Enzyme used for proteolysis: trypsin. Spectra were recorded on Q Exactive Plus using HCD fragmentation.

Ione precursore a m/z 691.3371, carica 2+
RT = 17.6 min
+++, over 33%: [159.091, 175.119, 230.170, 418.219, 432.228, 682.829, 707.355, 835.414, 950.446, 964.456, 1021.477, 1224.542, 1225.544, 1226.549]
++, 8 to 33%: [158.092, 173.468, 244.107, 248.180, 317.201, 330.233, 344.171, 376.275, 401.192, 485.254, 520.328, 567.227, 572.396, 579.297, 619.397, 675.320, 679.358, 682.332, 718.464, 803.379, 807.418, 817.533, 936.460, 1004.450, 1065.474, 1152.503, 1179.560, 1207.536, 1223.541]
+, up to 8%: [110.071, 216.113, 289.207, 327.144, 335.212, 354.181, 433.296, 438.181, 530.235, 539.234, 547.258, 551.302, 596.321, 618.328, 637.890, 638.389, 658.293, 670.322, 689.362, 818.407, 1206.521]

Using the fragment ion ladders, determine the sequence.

Precursor m/z 691.3371, charge 2+, neutral mass 1380.660 Da.

y series, C-terminal residue first, counted from water plus a proton (19.018):
y1 175.119: +156.101 = R
y3 418.219: +243.100 = possibly D + Q, or E + N, or G + W (order not shown)
y4 547.258: +129.039 = E
y5 675.320: +128.062 = Q
y6 803.379: +128.059 = Q
y7 950.446: +147.067 = F
y8 1065.474: +115.028 = D
Gap between the last y ion and the whole peptide (MH+): 316.19 = S with the terminal +229.16

The b ions, taken from the N-terminus, build up from a proton (1.007):
b1 317.201: +316.194 = S with the terminal +229.16
b2 432.228: +115.027 = D
b3 579.297: +147.069 = F
b4 707.355: +128.058 = Q
b5 835.414: +128.059 = Q
b6 964.456: +129.042 = E
b7 1021.477: +57.021 = G
From: last b ion; to: whole peptide (MH+ - H2O); difference: 342.18 = possibly R + W (order not shown)

Joining the ladders at b 1021.477 and y 175.119: 186.08 = W

[+229.1629]-SDFQQEGWR is the matched peptide, and its calculated mass is 1380.663 Da.

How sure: near certain, 99%
Fragment annotation: {"158.092": "y1-NH3+", "159.091": "imm. W", "175.119": "y1+", "216.113": "int. GW-CO", "230.170": "tag ion", "244.107": "int. GW", "289.207": "a1+", "317.201": "b1+", "344.171": "y2-NH3+", "401.192": "y3-NH3+", "418.219": "y3+", "432.228": "b2+", "530.235": "y4-NH3+", "547.258": "y4+", "551.302": "a3+", "579.297": "b3+", "658.293": "y5-NH3+", "675.320": "y5+", "679.358": "a4+", "682.332": "parent-H2O++", "682.829": "parent-NH3++", "707.355": "b4+", "803.379": "y6+", "807.418": "a5+", "835.414": "b5+", "936.460": "a6+", "950.446": "y7+", "964.456": "b6+", "1004.450": "b7-NH3+", "1021.477": "b7+", "1065.474": "y8+"}